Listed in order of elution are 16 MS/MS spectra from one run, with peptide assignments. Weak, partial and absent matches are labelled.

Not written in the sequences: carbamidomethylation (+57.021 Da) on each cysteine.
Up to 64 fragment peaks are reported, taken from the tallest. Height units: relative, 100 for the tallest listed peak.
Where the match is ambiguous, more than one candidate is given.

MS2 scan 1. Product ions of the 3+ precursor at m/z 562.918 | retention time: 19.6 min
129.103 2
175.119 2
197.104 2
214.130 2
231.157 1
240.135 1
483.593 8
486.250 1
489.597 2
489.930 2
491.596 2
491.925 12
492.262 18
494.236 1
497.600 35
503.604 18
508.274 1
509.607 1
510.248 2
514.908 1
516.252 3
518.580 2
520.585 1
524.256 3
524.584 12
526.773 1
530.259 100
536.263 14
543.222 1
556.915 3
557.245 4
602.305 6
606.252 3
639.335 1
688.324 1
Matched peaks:
175.12	y_1 +R
602.31	y_5
492.26	y_8(2+) +PQR
214.13	b_2 +GR
543.22	b_8(2+)
526.77	y_9-H3PO4(2+)
688.32	y_11-H3PO4(2+)
197.10	b_2-NH3
606.25	b_5-H3PO4
494.24	b_8-H3PO4(2+)
530.26	p-H3PO4(3+)
556.92	p-H2O(3+)
557.25	p-NH3(3+)
Call: GRS(+79.97)RS(+79.97)PQRPGWSR 0.90

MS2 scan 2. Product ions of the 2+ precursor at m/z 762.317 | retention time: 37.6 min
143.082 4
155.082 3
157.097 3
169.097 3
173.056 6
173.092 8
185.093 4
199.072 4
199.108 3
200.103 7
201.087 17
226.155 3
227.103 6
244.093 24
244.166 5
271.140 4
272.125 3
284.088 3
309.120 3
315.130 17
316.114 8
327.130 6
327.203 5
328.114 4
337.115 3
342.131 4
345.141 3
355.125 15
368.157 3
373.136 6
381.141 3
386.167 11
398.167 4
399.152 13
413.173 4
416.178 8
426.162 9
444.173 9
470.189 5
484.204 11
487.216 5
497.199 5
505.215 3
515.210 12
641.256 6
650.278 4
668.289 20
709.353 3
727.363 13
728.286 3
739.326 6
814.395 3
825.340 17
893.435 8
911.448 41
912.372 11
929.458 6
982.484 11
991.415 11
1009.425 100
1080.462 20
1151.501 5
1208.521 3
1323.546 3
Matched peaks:
244.17	y_2 +PK
641.26	y_5 +SET(+79.97)
728.29	y_6 +S
825.34	y_7 +P
413.17	y_7(2+)
912.37	y_8 +S
1009.43	y_9 +P
505.22	y_9(2+)
1080.46	y_10 +A
1151.50	y_11 +A
1208.52	y_12 +G
1323.55	y_13 +D
201.09	b_2 +AE
316.11	b_3 +D
373.14	b_4 +G
444.17	b_5 +A
515.21	b_6 +A
226.16	y_2-H2O
327.20	y_3-H3PO4
727.36	y_7-H3PO4
814.40	y_8-H3PO4
911.45	y_9-H3PO4
991.42	y_9-H2O
982.48	y_10-H3PO4
355.13	b_4-H2O
426.16	b_5-H2O
497.20	b_6-H2O
173.09	a_2
345.14	a_4
416.18	a_5
487.22	a_6
143.08	internal AA
157.10	internal PS-CO
169.10	internal AP
173.06	internal DG
185.09	internal PS
200.10	internal GAA
244.09	internal DGA
272.13	internal SPS
315.13	internal DGAA
Call: AEDGAAPSPSSET(+79.97)PK 0.95

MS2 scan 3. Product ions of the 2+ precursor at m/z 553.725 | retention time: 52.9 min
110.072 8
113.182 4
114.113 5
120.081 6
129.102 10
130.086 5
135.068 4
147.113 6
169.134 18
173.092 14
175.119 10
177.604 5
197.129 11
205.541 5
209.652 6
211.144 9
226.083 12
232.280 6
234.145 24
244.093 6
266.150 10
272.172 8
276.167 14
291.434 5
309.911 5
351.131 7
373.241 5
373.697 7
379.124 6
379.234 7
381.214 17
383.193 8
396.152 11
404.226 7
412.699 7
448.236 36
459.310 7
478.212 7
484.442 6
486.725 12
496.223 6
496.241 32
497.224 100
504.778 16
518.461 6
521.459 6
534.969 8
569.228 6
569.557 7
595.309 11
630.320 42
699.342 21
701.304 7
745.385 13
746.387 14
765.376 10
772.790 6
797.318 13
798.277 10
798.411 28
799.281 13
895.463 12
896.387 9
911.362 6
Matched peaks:
147.11	y_1 +K
234.15	y_2 +S
381.21	y_3 +F
496.24	y_4 +D
595.31	y_5 +V
244.09	b_2 +EN
129.10	y_1-H2O
130.09	y_1-NH3
765.38	y_7-H3PO4
383.19	y_7-H3PO4(2+)
226.08	b_2-H2O
120.08	F immonium
Call: ENS(+79.97)TVDFSK 0.75 or ENST(+79.97)VDFSK 0.25
Too few site-determining ions to place the modification firmly.

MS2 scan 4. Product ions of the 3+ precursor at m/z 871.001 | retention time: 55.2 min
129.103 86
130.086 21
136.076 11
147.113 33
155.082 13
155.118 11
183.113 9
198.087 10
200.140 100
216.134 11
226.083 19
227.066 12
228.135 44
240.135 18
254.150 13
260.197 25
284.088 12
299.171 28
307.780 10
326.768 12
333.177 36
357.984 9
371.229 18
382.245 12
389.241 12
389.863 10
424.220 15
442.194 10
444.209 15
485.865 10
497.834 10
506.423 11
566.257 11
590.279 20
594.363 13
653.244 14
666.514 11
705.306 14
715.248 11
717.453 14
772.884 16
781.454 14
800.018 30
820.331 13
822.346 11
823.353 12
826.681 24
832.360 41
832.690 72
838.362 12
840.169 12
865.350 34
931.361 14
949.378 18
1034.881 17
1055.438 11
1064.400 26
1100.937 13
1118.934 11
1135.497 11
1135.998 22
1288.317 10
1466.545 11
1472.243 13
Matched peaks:
147.11	y_1 +K
333.18	y_3 +GE
590.28	y_5 +QE
705.31	y_6 +D
820.33	y_7 +D
949.38	y_8 +E
1064.40	y_9 +D
228.14	b_2 +NL
299.17	b_3 +A
781.45	b_8
129.10	y_1-H2O
130.09	y_1-NH3
444.21	y_4-H2O
931.36	y_8-H2O
254.15	b_5-NH3(2+)
200.14	a_2
382.25	internal KPGV
Call: NLAKPGVTS(+79.97)TS(+79.97)DSEDEDDQEGEK 0.20 or NLAKPGVTS(+79.97)TSDS(+79.97)EDEDDQEGEK 0.20 or NLAKPGVTSTS(+79.97)DS(+79.97)EDEDDQEGEK 0.15 or NLAKPGVTST(+79.97)S(+79.97)DSEDEDDQEGEK 0.10
Too few site-determining ions to place the modification firmly.

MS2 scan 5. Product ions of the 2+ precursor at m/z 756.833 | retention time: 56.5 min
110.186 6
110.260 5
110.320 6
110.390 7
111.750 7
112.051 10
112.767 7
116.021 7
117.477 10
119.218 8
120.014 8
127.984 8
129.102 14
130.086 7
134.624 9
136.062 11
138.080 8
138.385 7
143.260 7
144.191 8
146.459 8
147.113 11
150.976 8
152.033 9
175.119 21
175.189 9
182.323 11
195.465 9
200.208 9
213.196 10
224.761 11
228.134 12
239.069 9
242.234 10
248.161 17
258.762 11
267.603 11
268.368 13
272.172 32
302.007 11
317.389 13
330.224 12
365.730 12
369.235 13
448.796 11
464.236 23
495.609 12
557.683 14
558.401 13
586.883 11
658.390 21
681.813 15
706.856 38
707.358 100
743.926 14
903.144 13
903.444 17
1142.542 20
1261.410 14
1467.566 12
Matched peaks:
147.11	y_1 +K
248.16	y_2 +T
464.24	y_4 +TD
903.44	y_8
228.13	b_2 +LN
129.10	y_1-H2O
130.09	y_1-NH3
Call: LNQSS(+79.97)PDNLTDTK 0.65 or LNQS(+79.97)SPDNLTDTK 0.20
Too few site-determining ions to place the modification firmly.

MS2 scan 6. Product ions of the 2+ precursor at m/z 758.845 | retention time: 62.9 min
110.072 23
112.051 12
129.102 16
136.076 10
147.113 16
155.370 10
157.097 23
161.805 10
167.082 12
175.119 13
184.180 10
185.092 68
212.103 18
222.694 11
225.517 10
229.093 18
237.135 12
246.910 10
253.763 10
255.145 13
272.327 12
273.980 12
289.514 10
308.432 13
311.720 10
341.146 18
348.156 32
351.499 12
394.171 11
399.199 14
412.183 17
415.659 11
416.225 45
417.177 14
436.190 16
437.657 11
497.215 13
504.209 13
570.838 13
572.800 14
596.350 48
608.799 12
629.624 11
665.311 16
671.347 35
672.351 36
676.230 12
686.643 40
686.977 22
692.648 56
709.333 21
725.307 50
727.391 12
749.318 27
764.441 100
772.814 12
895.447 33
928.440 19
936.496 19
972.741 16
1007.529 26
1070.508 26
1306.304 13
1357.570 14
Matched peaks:
175.12	y_1 +R
596.35	y_6
764.44	y_8 +PA
936.50	y_10 +GD
1007.53	y_11 +A
1357.57	y_14-NH3
212.10	b_3-H3PO4
412.18	b_5-H3PO4
Call: AAS(+79.97)AEAGDPAPPGAVR 0.90

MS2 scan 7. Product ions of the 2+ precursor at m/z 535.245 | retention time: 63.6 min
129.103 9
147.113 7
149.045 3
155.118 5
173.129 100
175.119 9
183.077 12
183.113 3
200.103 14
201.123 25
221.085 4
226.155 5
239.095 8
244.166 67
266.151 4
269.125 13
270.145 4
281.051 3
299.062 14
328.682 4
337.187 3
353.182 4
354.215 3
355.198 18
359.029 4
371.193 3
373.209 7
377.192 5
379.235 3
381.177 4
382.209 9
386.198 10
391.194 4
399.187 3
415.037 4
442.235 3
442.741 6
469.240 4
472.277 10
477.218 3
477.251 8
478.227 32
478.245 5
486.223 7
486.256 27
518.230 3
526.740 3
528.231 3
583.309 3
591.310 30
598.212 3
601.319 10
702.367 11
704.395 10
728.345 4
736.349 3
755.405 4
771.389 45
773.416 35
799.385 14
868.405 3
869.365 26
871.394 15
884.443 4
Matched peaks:
147.11	y_1 +K
244.17	y_2 +P
373.21	y_3 +E
472.28	y_4 +V
601.32	y_5 +E
702.37	y_6 +T
869.37	y_7 +S(+79.97)
201.12	b_2 +SL
598.21	b_5 +S(+79.97)TE
129.10	y_1-H2O
226.16	y_2-H2O
355.20	y_3-H2O
583.31	y_5-H2O
771.39	y_7-H3PO4
386.20	y_7-H3PO4(2+)
442.74	y_8-H3PO4(2+)
183.11	b_2-H2O
270.15	b_3-H3PO4
371.19	b_4-H3PO4
728.35	b_7-H3PO4
173.13	a_2
486.26	p-H3PO4(2+)
Call: SLS(+79.97)TEVEPK 0.99

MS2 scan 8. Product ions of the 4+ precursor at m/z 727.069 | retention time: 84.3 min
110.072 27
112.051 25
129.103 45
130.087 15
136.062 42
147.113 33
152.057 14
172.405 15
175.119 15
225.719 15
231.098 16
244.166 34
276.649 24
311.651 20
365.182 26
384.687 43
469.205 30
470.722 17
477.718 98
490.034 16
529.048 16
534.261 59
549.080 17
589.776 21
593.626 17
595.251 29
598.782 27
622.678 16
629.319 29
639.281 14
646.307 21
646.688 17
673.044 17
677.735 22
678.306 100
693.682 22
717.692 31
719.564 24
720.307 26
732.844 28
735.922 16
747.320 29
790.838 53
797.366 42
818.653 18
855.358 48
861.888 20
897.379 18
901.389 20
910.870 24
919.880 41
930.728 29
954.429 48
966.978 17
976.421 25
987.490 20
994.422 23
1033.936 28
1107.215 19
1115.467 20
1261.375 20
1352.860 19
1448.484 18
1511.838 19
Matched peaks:
147.11	y_1 +K
244.17	y_2 +P
595.25	y_5 +PSS(+79.97)
747.32	y_12(2+)
790.84	y_13(2+) +S
855.36	y_14(2+) +E
919.88	y_15(2+) +E
976.42	y_16(2+) +L
1033.94	y_17(2+) +D
276.65	b_5(2+)
384.69	b_7(2+) +SE
954.43	b_9 +AD
477.72	b_9(2+)
534.26	b_10(2+) +L
598.78	b_11(2+) +E
129.10	y_1-H2O
130.09	y_1-NH3
910.87	y_15-H2O(2+)
311.65	b_6-NH3(2+)
469.21	b_9-NH3(2+)
589.78	b_11-H2O(2+)
110.07	H immonium
Call: KTAHNSEADLEESFNEHELEPSS(+79.97)PK 0.65 or KTAHNSEADLEESFNEHELEPS(+79.97)SPK 0.20
Too few site-determining ions to place the modification firmly.

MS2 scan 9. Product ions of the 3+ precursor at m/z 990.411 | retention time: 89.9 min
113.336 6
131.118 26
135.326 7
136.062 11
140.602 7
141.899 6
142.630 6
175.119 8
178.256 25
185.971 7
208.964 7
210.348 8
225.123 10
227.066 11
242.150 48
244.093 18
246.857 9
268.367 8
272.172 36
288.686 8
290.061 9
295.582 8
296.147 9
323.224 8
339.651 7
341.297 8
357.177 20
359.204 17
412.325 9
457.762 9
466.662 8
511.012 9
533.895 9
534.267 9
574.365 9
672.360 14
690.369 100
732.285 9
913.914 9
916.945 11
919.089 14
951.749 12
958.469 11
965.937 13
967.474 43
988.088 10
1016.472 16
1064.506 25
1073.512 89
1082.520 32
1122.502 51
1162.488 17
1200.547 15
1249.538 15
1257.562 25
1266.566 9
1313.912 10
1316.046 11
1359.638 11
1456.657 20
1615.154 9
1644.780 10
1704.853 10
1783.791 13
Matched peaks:
175.12	y_1 +R
272.17	y_2 +P
359.20	y_3 +S
690.37	y_6 +PPH
965.94	y_17(2+)
1122.50	y_20(2+) +PDT
242.15	b_2 +LQ
357.18	b_3 +D
672.36	y_6-H2O
916.95	y_17-H3PO4(2+)
967.47	y_18-H3PO4(2+)
1073.51	y_20-H3PO4(2+)
225.12	b_2-NH3
244.09	internal QD
Call: LQDS(+79.97)SDPDTGSEEEVSSRLS(+79.97)PPHSPR 0.40 or LQDSS(+79.97)DPDTGSEEEVSSRLS(+79.97)PPHSPR 0.25 or LQDS(+79.97)SDPDTGS(+79.97)EEEVSSRLSPPHSPR 0.05
Too few site-determining ions to place the modification firmly.

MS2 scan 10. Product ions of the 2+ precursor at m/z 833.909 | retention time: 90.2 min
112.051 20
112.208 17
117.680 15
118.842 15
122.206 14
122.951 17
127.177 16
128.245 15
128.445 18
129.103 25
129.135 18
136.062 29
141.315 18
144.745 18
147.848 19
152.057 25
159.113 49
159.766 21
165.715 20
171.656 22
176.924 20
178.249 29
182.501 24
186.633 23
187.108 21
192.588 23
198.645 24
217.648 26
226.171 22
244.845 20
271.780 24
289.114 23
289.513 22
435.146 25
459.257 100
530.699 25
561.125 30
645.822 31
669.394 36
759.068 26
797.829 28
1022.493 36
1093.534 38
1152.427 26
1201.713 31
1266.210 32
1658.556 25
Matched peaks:
459.26	y_5
669.39	y_7 +PI
1022.49	y_10 +SVS(+79.97)
1093.53	y_11 +A
187.11	b_2 +SV
129.10	y_1-H2O
159.11	a_2
289.11	internal SSN
Call: SVSSNVASVS(+79.97)PIPAGSK 0.75 or SVSSNVAS(+79.97)VSPIPAGSK 0.10
Too few site-determining ions to place the modification firmly.

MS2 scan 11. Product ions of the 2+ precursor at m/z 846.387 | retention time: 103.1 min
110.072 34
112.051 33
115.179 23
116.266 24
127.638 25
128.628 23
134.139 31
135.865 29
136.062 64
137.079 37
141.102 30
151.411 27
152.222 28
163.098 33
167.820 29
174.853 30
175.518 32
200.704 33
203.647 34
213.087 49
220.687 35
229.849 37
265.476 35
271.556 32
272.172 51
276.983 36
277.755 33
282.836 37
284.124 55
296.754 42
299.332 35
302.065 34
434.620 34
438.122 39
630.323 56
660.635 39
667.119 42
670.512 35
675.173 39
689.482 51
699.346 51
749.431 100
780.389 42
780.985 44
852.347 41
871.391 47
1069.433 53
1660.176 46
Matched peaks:
272.17	y_2 +PR
630.32	y_6
284.12	b_3 +APD
699.35	y_7-H3PO4
871.39	y_9-H3PO4
141.10	a_2
Call: APDVLQVDGS(+79.97)PSSSPR 0.90

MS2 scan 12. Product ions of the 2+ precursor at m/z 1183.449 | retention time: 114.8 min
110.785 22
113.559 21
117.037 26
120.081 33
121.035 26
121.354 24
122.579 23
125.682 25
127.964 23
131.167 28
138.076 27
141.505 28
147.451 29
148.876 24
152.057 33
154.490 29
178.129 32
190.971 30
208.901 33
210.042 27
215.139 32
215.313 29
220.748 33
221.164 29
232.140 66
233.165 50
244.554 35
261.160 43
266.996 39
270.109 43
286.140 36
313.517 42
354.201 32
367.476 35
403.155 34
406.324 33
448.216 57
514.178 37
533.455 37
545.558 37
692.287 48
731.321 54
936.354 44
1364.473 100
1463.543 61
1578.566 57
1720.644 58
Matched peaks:
232.14	y_2 +GR
448.22	y_4 +TD
692.29	y_6 +ED
936.35	y_8 +ED
261.16	b_2 +FL
1364.47	y_12-H3PO4
1463.54	y_13-H3PO4
1578.57	y_14-H3PO4
1720.64	y_16-H3PO4
233.17	a_2
286.14	internal ADV
120.08	F immonium
Call: FLESAAADVS(+79.97)DEDEDEDTDGR 0.90

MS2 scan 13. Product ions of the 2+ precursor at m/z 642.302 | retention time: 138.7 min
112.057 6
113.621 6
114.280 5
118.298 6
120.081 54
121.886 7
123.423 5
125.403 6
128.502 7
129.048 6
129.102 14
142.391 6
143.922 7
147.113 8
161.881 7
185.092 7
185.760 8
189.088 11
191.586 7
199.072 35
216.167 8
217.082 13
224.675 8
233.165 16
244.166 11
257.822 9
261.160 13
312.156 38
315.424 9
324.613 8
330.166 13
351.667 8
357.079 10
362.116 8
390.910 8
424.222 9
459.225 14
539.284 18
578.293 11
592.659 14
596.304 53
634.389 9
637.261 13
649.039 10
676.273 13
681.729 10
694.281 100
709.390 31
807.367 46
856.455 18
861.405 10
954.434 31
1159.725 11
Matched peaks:
147.11	y_1 +K
244.17	y_2 +P
637.26	y_5 +PES(+79.97)
694.28	y_6 +G
807.37	y_7 +L
954.43	y_8 +F
217.08	b_2 +ES
330.17	b_3 +L
129.10	y_1-H2O
539.28	y_5-H3PO4
596.30	y_6-H3PO4
676.27	y_6-H2O
709.39	y_7-H3PO4
856.46	y_8-H3PO4
199.07	b_2-H2O
312.16	b_3-H2O
459.23	b_4-H2O
189.09	a_2
233.17	internal LF-CO
261.16	internal LF
120.08	F immonium
Call: ESLFLGPES(+79.97)PK 0.99

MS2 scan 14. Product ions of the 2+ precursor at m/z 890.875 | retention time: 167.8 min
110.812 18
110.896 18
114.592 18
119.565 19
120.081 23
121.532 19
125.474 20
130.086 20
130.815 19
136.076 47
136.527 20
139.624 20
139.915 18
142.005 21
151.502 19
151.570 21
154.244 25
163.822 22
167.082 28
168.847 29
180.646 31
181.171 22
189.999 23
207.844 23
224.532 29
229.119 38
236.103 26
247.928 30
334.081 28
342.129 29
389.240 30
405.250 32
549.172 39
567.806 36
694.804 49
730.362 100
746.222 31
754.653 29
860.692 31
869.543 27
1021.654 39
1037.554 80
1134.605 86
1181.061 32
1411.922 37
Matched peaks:
389.24	y_3 +LEK
730.36	y_6 +PED
1037.55	y_9 +PPL
1134.61	y_10 +P
567.81	y_10(2+)
130.09	y_1-NH3
549.17	b_5-H3PO4
342.13	internal PED
405.25	internal PPPL
Call: S(+79.97)QS(+79.97)PSPPPLPEDLEK 0.60 or S(+79.97)QSPS(+79.97)PPPLPEDLEK 0.20 or SQS(+79.97)PS(+79.97)PPPLPEDLEK 0.05
Too few site-determining ions to place the modification firmly.

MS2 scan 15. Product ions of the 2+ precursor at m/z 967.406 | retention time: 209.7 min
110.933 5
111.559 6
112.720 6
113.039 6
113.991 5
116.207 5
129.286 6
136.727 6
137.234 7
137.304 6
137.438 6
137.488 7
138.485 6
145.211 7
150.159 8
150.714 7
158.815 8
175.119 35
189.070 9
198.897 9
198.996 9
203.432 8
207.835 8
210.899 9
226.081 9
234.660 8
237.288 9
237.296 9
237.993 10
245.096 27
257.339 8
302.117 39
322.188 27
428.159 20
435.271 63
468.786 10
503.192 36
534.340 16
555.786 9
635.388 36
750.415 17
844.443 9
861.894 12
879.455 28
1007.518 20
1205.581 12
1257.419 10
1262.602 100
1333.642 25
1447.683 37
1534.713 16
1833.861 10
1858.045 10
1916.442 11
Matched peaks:
175.12	y_1 +R
322.19	y_2 +F
435.27	y_3 +L
534.34	y_4 +V
635.39	y_5 +T
750.42	y_6 +D
879.46	y_7 +E
1007.52	y_8 +Q
245.10	b_2 +(+42.01)-AM
302.12	b_3 +G
503.19	b_6 +SGG
1205.58	y_10-H3PO4
1262.60	y_11-H3PO4
1333.64	y_12-H3PO4
1447.68	y_14-H3PO4
1534.71	y_15-H3PO4
861.89	y_17-H3PO4(2+)
428.16	b_5-H2O
189.07	internal MG
Call: (+42.01)-AMGSGGAGS(+79.97)EQEDTVLFR 0.99

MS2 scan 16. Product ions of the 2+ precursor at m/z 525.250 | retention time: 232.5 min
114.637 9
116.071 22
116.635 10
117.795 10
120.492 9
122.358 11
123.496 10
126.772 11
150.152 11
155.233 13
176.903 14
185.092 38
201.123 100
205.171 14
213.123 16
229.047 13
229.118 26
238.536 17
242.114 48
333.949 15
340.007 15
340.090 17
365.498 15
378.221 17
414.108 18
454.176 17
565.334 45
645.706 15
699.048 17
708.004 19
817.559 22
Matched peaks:
116.07	y_1 +P
340.09	y_3 +GS(+79.97)
229.12	b_2 +DL
185.09	y_2-H3PO4
242.11	y_3-H3PO4
565.33	y_6-H3PO4
201.12	a_2
Call: DLASPLLGS(+79.97)P 0.99

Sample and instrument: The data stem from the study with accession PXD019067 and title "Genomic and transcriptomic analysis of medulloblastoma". The biological source of the sample is Mus musculus. Primary cerebellar neural progenitor cells, trypsin digestion, phosphopeptide analysis; nano-LC (EASY-nLC 1200, PepMap C18, 260 min gradient) on Orbitrap Fusion Lumos, data-dependent HCD MS/MS, label-free; PEAKS Studio 8.5. Recorded for this sample: material: cerebellar neural progenitor cells (primary culture); extract: phosphopeptides. Digested with trypsin.